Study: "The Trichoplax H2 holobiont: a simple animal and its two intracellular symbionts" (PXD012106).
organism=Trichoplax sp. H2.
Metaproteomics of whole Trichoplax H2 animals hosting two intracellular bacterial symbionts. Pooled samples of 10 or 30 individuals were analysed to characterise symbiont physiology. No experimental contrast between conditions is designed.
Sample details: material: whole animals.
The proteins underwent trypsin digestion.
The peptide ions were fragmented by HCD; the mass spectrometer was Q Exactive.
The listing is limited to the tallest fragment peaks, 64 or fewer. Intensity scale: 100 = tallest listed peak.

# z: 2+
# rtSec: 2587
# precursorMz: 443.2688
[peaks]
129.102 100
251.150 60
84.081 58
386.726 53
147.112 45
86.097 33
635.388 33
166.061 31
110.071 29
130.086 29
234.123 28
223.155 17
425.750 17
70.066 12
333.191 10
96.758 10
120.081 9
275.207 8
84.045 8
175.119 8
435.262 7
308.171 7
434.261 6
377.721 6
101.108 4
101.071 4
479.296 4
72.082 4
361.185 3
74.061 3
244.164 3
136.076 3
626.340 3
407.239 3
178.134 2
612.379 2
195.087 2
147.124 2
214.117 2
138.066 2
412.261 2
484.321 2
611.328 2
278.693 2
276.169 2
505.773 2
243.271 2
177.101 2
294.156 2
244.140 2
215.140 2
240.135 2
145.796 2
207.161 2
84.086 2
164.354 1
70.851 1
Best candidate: LHGVGFKK (confidence 99%)
Mods: none | Precursor error: -0.2 ppm | Backbone bonds with an ion: 6 of 7 | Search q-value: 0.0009 | Stretches of unproven order: G5-F6
Annotation: 72.082 = imm. V | 84.081 = imm. K-17 | 86.097 = imm. L/I | 101.108 = imm. K | 110.071 = imm. H | 120.081 = imm. F | 129.102 = y1-18 | 130.086 = y1-17 | 147.112 = y1 | 195.087 = int(HG) | 214.117 = int(GVG) | 223.155 = a2 | 251.150 = b2 | 275.207 = y2 | 276.169 = int(FK) | 294.156 = int(HGV) | 308.171 = b3 | 333.191 = int(GFK) | 361.185 = int(GVGF) | 386.726 = y7^2 | 407.239 = b4 | 434.261 = prec-18^2 | 479.296 = y4 | 611.328 = b6 | 635.388 = y6